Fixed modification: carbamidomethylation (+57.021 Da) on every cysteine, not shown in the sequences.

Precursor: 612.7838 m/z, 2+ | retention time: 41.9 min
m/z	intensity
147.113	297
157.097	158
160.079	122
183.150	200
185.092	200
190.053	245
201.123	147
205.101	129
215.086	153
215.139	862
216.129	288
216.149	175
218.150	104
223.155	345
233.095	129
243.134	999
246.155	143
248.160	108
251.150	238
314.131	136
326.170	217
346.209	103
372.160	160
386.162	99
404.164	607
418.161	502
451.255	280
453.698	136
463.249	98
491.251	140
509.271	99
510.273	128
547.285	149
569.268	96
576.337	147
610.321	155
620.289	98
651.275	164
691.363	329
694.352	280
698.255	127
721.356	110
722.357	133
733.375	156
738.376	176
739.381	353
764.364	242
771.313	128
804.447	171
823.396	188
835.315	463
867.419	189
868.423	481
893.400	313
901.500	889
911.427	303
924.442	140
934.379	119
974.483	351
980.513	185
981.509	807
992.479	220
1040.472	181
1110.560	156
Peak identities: 147.113 y1 +K; 651.275 y5; 764.364 y6 +L; 911.427 y7 +F; 1040.472 y8 +E; 569.268 y9++ +P; 185.092 b2 +SP; 314.131 b3 +E; 157.097 a2
Suggested sequence: SPEFLENTCK
Confidence: probable, 90%
Modified residues: only the fixed ones
Precursor mass error: +3.1 ppm
Taxon: Bos taurus
Likely interfering peptide: LELEQTYQAK, 2+, precursor 611.82. Ions: 218.150 y2; 243.134 b2; 346.209 y3; 509.271 y4; 610.321 y5; 738.376 y6; 867.419 y7

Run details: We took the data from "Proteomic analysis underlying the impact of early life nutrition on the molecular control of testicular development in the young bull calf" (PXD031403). The sample analysed here came from Bos taurus. Experimental condition: material: testes parenchyma. Digestion: trypsin. Tandem mass spectra were obtained on Q Exactive by means of HCD fragmentation.